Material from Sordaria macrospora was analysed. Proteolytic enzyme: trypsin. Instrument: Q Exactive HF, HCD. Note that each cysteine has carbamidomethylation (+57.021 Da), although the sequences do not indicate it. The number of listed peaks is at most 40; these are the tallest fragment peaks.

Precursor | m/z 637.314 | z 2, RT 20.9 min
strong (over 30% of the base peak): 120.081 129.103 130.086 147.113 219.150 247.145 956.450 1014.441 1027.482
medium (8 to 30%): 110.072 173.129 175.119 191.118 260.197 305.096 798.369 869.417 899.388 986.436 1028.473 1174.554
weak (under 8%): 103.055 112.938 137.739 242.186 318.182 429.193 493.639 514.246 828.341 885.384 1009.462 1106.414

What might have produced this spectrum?
VFAGVEFDYAR
ID confidence: 98%

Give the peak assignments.
120.081 immonium F, 175.119 y1, 219.150 a2, 247.145 b2, 318.182 b3, 514.246 y9 2+, 956.450 y8, 1027.482 y9, 1028.473 b9, 1174.554 y10

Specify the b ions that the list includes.
b2, b3 and b9.

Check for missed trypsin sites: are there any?
No, none.